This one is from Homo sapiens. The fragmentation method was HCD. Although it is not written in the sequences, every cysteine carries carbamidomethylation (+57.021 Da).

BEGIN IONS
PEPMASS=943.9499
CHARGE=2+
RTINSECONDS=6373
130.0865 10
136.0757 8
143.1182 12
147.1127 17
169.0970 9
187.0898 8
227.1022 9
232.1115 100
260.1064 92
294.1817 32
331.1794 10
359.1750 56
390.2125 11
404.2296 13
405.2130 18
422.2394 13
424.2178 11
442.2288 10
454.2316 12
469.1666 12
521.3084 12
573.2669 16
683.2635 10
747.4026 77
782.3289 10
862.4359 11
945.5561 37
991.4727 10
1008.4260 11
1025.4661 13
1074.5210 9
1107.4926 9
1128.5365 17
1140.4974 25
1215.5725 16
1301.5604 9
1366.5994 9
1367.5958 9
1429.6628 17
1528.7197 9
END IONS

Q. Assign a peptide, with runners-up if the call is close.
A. CVVVDVSHEDPEVQFK [confident]

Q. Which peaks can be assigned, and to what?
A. 130.0865: y1-NH3+; 147.1127: y1+; 227.1022: int PE; 232.1115: a2+; 260.1064: b2+; 294.1817: y2+; 331.1794: a3+; 359.1750: b3+; 404.2296: y3-H2O+; 405.2130: y3-NH3+; 422.2394: y3+; 454.2316: int PEVQ; 469.1666: int SHED; 521.3084: y4+; 573.2669: b5+; 747.4026: y6+; 862.4359: y7+; 991.4727: y8+; 1025.4661: b9+; 1128.5365: y9+; 1140.4974: b10+; 1215.5725: y10+; 1366.5994: b12+; 1367.5958: b12+ isotope; 1429.6628: y12+; 1528.7197: y13+

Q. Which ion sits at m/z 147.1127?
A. You are looking at y1+ at m/z 147.1127, which corresponds to the last residue (K), charge 1+.

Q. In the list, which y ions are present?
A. y1, y2, y3, y4, y6, y7, y8, y9, y10, y12 and y13.